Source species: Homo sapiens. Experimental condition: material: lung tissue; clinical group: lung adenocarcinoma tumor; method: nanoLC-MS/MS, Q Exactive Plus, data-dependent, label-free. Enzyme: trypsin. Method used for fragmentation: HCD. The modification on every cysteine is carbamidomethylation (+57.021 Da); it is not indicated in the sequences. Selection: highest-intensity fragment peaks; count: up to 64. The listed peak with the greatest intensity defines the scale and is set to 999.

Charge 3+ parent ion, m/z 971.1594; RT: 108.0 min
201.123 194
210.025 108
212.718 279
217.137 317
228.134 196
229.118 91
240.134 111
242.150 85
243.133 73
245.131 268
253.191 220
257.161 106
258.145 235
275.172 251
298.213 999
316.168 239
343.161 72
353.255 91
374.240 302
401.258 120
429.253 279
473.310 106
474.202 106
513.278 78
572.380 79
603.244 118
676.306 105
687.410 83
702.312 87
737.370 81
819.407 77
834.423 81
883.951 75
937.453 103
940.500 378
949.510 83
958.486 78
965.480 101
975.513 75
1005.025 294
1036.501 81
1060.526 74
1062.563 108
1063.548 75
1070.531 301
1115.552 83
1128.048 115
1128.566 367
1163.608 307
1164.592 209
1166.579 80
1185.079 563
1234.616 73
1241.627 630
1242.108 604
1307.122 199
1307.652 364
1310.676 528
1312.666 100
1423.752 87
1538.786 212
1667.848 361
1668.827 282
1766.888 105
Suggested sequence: LALMLNDMELVEDIFTSCKDVVVQK with an M+1 precursor
Match confidence: probable
Mods: only the fixed ones; Calculated mass: 2909.4588 Da; Cleavages seen: 20 of 24; From protein: 26S proteasome non-ATPase regulatory subunit 2 (PSMD2, Q13200); Measured neutral mass: 2910.456 Da (M+1 peak); Order taken from the database: L1-L3, C18-K19, Q24-K25
Fragment matches: {"int VE-CO": 201.123, "int LM-CO": 217.137, "int LN": 228.134, "int VE": 229.118, "int EL": 243.133, "int LM": 245.131, "y2-H2O": 257.161, "y2-NH3": 258.145, "y2": 275.172, "b3": 298.213, "int ALM": 316.168, "int LND": 343.161, "y3": 374.240, "a4": 401.258, "b4": 429.253, "y4": 473.310, "int MLND": 474.202, "y5": 572.380, "y6": 687.410, "y14(2+)": 834.423, "y15(2+)": 883.951, "y16(2+)": 940.500, "y8-NH3": 958.486, "y8": 975.513, "y17(2+)": 1005.025, "y9": 1062.563, "y18(2+)": 1070.531, "y19(2+)": 1128.048, "y10": 1163.608, "y20(2+)": 1185.079, "y21(2+)": 1241.627, "y22(2+)": 1307.122, "y11": 1310.676, "y12": 1423.752, "y13": 1538.786, "y14": 1667.848, "y15": 1766.888}